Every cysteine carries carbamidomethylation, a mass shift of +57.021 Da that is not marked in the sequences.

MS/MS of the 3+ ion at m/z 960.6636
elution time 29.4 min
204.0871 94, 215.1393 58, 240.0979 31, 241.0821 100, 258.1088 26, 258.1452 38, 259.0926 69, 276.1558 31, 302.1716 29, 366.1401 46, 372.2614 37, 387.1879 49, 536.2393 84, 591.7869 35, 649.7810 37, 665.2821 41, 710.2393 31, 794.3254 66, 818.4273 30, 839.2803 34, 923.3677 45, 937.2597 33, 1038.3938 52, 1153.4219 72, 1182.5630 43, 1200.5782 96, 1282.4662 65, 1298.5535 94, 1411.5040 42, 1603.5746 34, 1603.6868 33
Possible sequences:
  QDNDT[+79.9663]GNEEQEEEEDDEEEMEEK | fairly confident, 90%
Chemical formula: C106H159N28O62PS
Mass error: +2.8 ppm
Source protein: Probable ATP-dependent RNA helicase DDX10 (DDX10, Q13206)
Protein positions: 573-595
Protein's organism: Homo sapiens
Neutral mass: 2878.969 Da
Labelled peaks: 258.1452 y2-H2O, 276.1558 y2, 387.1879 y3-H2O, 536.2393 y4, 665.2821 y5, 794.3254 y6, 923.3677 y7, 937.2597 b8-NH3, 1038.3938 y8, 1153.4219 y9, 1282.4662 y10, 1411.5040 y11

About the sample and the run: The sample was sourced from Homo sapiens. Sample conditions: strain: U2OS; material: cells; genotype: stable HA-RelA expression; treatment: vehicle (DMSO); dose: 0.1% DMSO; time: 120 min; medium: DMEM with 10% FBS; extract: anti-HA RelA immunoprecipitation, TiO2 phosphopeptide enrichment. Proteolysis: trypsin. Which instrument and fragmentation? Q Exactive HF and HCD.